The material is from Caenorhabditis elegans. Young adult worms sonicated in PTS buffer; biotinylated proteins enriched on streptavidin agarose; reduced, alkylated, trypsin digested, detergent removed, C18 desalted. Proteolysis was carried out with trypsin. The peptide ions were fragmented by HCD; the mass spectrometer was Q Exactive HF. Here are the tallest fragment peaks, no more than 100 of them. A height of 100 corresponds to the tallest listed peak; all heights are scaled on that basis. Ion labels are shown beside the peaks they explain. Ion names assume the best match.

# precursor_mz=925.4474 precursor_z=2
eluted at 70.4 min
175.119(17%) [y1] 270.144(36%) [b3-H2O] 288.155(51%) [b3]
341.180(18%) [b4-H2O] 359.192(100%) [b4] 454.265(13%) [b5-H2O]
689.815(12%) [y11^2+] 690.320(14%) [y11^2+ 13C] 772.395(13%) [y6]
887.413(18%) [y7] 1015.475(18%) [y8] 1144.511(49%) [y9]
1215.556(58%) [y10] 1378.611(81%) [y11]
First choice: TSVAIYAEQDKNSMHR (99%)
PTMs: none; Chemical formula: C77H124N24O27S; Monoisotopic mass: 1848.8788 Da; Explained intensity: 100%; Backbone bonds with an ion: 9 of 15; From protein: Pyruvate carboxylase 1 (pyc-1, O17732); Stretches of unproven order: T1-V3, K11-H15